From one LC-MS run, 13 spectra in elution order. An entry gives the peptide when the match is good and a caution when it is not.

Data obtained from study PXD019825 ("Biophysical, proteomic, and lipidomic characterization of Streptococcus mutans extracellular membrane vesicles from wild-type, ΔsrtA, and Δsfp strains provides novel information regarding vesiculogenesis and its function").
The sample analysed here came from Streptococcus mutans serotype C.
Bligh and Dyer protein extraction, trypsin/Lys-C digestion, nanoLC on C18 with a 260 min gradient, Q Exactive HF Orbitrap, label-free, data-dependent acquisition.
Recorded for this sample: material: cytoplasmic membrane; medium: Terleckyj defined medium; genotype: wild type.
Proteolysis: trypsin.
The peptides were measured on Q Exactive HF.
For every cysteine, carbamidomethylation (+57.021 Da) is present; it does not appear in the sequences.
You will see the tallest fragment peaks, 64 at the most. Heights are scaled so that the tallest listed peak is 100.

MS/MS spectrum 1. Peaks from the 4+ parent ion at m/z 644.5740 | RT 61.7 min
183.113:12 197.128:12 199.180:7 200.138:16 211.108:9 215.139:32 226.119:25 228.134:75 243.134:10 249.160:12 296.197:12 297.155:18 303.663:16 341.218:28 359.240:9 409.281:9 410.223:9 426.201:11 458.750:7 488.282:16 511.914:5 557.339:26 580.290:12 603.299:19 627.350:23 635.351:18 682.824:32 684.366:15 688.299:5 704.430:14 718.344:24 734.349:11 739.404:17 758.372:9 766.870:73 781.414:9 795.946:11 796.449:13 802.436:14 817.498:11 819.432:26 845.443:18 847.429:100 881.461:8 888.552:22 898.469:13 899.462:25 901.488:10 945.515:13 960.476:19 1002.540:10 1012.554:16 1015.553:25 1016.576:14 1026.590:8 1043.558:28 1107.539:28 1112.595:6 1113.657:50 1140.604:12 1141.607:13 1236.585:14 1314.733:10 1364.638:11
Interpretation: ILREN[Deamidated]GYPVPAGAEFDNKDEALR - 0.95
Peak identities:
359.240 y3
488.282 y4
845.443 y7
960.476 y8
1107.539 y9
1236.585 y10
1364.638 y12
682.824 y12(2+)
718.344 y13(2+)
766.870 y14(2+)
627.350 b5
684.366 b6
847.429 b7
1043.558 b9
1140.604 b10
199.180 a2
819.432 a7
1015.553 a9
226.119 int(PAG)
297.155 int(PAGA)
426.201 int(PAGAE)
1141.607 b10 iso1

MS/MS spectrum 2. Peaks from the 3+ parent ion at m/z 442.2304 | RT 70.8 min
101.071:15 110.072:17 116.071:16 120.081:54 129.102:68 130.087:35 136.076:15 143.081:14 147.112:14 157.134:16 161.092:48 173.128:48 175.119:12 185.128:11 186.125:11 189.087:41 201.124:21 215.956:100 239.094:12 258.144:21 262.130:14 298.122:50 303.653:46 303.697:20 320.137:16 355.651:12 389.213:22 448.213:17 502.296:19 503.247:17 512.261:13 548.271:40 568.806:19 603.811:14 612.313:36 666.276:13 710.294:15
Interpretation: TSIAIDAIINQK with a calcium ion in place of two protons (+37.947 Da) (unlocalised) - 0.90
Peak identities:
147.112 y1
389.213 y3
502.296 y4
512.261 y9(2+)
568.806 y10(2+)
612.313 y11(2+)
189.087 b2
710.294 b7
129.102 y1-18
130.087 y1-17
258.144 y2-17
503.247 y9-18(2+)
603.811 y11-17(2+)
161.092 a2
101.071 imm Q

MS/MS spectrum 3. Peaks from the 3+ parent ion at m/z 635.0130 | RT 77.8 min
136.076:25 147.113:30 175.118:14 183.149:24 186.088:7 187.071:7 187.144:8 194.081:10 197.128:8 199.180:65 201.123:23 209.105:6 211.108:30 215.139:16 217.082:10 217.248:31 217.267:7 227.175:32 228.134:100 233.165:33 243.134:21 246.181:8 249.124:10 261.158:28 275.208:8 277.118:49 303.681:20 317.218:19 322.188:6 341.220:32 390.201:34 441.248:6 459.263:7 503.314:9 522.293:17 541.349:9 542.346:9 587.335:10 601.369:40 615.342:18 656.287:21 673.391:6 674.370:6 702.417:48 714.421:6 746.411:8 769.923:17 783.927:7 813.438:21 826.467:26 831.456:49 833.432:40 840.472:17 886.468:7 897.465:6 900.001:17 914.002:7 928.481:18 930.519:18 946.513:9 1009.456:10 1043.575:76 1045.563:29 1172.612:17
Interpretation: VQIFELEPLSNEDIKK as its M+1 isotope - 0.99
Peak identities:
147.113 y1
275.208 y2
503.314 y4
746.411 y6
833.432 y7
946.513 y8
1043.575 y9
522.293 y9(2+)
1172.612 y10
228.134 b2
341.220 b3
615.342 y5-17
211.108 b2-17
390.201 int(IFE)
656.287 int(PLSNED)

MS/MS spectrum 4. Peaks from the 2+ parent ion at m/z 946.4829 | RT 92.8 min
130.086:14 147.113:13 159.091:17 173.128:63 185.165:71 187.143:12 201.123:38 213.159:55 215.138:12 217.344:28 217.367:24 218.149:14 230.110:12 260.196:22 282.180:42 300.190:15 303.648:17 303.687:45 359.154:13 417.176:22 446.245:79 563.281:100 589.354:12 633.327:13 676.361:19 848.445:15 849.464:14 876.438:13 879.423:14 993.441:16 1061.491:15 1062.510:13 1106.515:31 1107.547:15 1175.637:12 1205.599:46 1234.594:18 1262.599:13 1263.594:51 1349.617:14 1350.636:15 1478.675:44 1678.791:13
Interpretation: ITQ[Deamidated]ETIVLDSDLPGFDK - 0.50; or ITQETIVLDSDLPGFDK as its M+1 isotope - 0.35
A deamidated peptide is hard to tell from a heavier isotope of the unmodified one.
Peak identities (top candidate):
147.113 y1
563.281 y5
676.361 y6
993.441 y9
1106.515 y10
1205.599 y11
215.138 b2
130.086 y1-17
187.143 a2
417.176 int(PGFD)

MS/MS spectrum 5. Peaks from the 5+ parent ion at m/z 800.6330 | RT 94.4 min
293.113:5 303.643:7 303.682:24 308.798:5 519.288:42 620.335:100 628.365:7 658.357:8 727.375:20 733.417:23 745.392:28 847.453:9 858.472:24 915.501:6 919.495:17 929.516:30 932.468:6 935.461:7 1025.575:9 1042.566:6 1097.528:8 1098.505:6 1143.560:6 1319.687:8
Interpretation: MGIKDISIAPSSIANVHEPLIDHIKN[Deamidated]GVVTNITSSGLR as its M+1 isotope - 0.45; or MGIKDISIAPSSIAN[Deamidated]VHEPLIDHIKNGVVTNITSSGLR as its M+1 isotope - 0.10
Peak identities (top candidate):
519.288 y5
620.335 y6
733.417 y7
847.453 y8
658.357 b6
745.392 b7
858.472 b8
929.516 b9
932.468 b18(2+)
727.375 b7-18

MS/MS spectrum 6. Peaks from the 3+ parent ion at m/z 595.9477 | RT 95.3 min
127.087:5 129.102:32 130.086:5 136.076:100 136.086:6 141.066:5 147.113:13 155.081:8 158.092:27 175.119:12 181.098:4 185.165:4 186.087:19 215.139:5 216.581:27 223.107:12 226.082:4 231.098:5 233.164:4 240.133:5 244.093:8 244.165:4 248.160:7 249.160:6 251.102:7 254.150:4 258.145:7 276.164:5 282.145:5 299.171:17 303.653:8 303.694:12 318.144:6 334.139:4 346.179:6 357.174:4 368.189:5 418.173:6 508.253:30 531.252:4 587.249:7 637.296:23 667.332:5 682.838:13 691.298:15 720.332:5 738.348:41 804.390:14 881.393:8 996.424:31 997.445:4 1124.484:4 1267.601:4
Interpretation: NAISYLQDE[Methyl]TETMTR - 0.80; or NAISYLQD[Methyl]ETETMTR - 0.05
Same sequence; the site is what is uncertain.
Peak identities (top candidate):
175.119 y1
276.164 y2
508.253 y4
637.296 y5
738.348 y6
881.393 y7
996.424 y8
1124.484 y9
186.087 b2
299.171 b3
720.332 y6-18
282.145 b3-17
368.189 b4-18
531.252 b5-18
158.092 a2
223.107 int(SY-28)
231.098 int(TE)
244.093 int(QD)
251.102 int(SY)
357.174 int(LQD)
136.076 imm Y

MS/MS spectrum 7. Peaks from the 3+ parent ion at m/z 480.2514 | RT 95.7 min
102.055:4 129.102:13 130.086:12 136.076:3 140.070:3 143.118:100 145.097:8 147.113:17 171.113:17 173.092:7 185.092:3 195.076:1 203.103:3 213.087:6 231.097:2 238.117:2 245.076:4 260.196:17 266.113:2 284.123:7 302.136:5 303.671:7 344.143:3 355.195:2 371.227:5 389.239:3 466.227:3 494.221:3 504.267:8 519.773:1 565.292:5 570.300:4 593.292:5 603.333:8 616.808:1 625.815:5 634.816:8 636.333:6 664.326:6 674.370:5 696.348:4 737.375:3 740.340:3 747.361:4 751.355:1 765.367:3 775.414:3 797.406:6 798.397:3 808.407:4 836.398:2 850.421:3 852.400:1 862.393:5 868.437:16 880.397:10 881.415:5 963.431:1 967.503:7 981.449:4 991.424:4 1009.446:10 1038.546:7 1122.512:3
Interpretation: unassigned

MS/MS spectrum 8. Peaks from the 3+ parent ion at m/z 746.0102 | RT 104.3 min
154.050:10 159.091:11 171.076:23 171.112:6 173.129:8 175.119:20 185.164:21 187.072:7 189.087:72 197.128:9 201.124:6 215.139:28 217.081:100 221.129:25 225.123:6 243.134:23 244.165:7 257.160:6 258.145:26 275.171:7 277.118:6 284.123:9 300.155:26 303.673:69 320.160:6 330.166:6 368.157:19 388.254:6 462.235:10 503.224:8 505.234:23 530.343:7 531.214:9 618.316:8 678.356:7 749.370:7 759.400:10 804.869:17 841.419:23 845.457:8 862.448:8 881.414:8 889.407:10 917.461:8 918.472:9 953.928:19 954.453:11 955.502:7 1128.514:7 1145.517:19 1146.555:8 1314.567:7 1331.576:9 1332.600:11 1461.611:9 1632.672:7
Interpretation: SEIEGIFEWTNNNEYLQK with a sodium ion in place of a proton (+21.982 Da); the site is not settled - 0.40
Peak identities:
275.171 y2
388.254 y3
1145.517 y9
889.407 y14(2+)
953.928 y15(2+)
217.081 b2
330.166 b3
257.160 y2-18
258.145 y2-17
1314.567 y10-17
189.087 a2
300.155 int(IEG)
159.091 imm W

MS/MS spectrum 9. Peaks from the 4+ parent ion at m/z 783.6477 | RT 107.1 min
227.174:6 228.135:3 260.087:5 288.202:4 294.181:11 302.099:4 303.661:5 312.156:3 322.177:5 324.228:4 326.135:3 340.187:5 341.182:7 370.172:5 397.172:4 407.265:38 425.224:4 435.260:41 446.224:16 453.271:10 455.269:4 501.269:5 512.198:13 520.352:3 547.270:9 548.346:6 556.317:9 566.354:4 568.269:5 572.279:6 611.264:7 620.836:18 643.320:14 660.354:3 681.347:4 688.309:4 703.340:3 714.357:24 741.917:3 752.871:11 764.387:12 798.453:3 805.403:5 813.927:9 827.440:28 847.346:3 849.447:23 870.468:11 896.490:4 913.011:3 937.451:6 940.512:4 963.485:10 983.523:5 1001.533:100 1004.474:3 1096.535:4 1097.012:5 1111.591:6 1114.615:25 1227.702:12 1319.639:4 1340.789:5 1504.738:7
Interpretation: SGDIKN[Deamidated]GDRVNFTVPTGNFGNILAAYYAR - 0.70; or SGDIKNGDRVN[Deamidated]FTVPTGNFGNILAAYYAR - 0.20
Same sequence; the site is what is uncertain.
Peak identities (top candidate):
572.279 y4
643.320 y5
714.357 y6
827.440 y7
940.512 y8
1111.591 y10
260.087 b3
501.269 b5
703.340 b13(2+)
1504.738 b14
752.871 b14(2+)
937.451 b18(2+)
1096.535 b21(2+)
805.403 y15-18(2+)
370.172 int(PTGN)

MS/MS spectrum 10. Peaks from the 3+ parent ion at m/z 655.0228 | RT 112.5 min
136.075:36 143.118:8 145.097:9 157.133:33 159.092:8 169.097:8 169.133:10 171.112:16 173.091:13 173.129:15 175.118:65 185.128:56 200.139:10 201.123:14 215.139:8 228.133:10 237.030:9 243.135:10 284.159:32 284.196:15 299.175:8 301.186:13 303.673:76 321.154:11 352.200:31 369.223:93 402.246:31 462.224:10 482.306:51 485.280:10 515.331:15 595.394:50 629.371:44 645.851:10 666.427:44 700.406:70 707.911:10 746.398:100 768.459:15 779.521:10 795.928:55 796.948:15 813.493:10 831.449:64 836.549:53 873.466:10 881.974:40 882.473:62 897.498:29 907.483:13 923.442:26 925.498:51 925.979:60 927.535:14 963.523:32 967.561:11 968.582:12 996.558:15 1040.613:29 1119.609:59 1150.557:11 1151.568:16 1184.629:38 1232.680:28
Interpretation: LSTAVSNLDINIANILNR, carrying a sodium ion in place of a proton (+21.982 Da) at an undetermined site - 0.90
Peak identities:
175.118 y1
402.246 y3
515.331 y4
629.371 y5
700.406 y6
813.493 y7
927.535 y8
1040.613 y9
746.398 y13(2+)
795.928 y14(2+)
831.449 y15(2+)
881.974 y16(2+)
925.498 y17(2+)
201.123 b2
923.442 b9
1150.557 b11
873.466 y16-17(2+)
284.159 b3-18
173.129 a2
882.473 y16(2+) iso1

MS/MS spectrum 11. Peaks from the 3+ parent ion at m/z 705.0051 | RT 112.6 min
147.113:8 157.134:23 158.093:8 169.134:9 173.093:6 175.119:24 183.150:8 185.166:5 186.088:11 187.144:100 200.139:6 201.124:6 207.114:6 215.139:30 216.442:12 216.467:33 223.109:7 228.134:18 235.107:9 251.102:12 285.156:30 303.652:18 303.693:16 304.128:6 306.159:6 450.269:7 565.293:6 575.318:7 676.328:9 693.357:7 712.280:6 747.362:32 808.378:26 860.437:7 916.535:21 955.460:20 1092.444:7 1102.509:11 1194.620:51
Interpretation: NAVIYASYEFFDQN[Deamidated]GFVK - 0.98
Peak identities:
147.113 y1
450.269 y4
565.293 y5
693.357 y6
808.378 y7
955.460 y8
1102.509 y9
186.088 b2
285.156 b3
676.328 y6-17
158.093 a2

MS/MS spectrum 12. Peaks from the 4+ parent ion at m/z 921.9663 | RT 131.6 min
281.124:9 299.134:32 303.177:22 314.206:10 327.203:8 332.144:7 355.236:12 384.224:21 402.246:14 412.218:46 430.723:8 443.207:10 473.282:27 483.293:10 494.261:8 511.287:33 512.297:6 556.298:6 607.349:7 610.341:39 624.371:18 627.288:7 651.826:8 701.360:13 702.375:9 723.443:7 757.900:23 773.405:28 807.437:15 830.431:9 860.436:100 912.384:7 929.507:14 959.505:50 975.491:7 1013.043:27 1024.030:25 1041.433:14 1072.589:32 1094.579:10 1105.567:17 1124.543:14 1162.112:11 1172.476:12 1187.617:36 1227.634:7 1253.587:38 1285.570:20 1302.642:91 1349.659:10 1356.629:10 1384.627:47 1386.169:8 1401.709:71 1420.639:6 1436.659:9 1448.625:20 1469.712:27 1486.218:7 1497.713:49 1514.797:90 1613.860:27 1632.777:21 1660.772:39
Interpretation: VITETGLTTADEMLYPSNLVLVDDLVSYHAVGAR with a sodium ion in place of a proton (+21.982 Da); the site is not settled - 0.90
Peak identities:
303.177 y3
402.246 y4
473.282 y5
610.341 y6
773.405 y7
860.436 y8
430.723 y8(2+)
959.505 y9
1072.589 y10
1187.617 y11
1302.642 y12
651.826 y12(2+)
1401.709 y13
701.360 y13(2+)
1514.797 y14
757.900 y14(2+)
1613.860 y15
807.437 y15(2+)
1013.043 y19(2+)
1094.579 y20(2+)
1349.659 y24(2+)
1486.218 y27(2+)
1124.543 y31(3+)
314.206 b3
1253.587 b12
1384.627 b13
1497.713 b14
1660.772 b15
1356.629 a13
1469.712 a14
1632.777 a15
281.124 int(PSN-18)
299.134 int(PSN)
327.203 int(NLV)
332.144 int(TET)
412.218 int(PSNL)
511.287 int(PSNLV)
624.371 int(PSNLVL)

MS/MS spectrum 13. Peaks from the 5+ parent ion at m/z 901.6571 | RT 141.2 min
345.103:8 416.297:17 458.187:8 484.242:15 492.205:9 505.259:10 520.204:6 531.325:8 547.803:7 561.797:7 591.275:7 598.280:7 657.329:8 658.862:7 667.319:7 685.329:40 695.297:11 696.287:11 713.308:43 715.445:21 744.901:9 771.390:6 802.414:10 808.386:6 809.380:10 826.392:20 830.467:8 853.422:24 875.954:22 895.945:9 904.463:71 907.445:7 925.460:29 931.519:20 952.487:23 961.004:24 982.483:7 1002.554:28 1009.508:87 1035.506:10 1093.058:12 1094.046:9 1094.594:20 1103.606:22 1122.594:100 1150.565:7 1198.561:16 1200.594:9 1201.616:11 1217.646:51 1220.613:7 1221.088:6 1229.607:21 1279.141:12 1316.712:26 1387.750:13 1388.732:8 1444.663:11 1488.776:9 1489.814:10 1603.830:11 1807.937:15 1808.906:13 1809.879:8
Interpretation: LTEHGFPAVGLPGTIDNDIVGTDYTIGFDTAVNTATDALDKIR - 0.90
Peak identities:
416.297 y3
531.325 y4
715.445 y6
830.467 y7
931.519 y8
1002.554 y9
1103.606 y10
1217.646 y11
1316.712 y12
658.862 y12(2+)
1387.750 y13
744.901 y14(2+)
1603.830 y15
802.414 y15(2+)
875.954 y16(2+)
904.463 y17(2+)
961.004 y18(2+)
1093.058 y20(2+)
1150.565 y21(2+)
1229.607 y23(2+)
1279.141 y24(2+)
685.329 b6
853.422 b8
952.487 b9
1009.508 b10
505.259 b10(2+)
1122.594 b11
561.797 b11(2+)
895.945 y17-17(2+)
1220.613 y23-18(2+)
1221.088 y23-17(2+)
667.319 b6-18
1094.046 b22-18(2+)
1094.594 a11
345.103 int(DND)
458.187 int(IDND)
484.242 int(PGTID)
598.280 int(PGTIDN)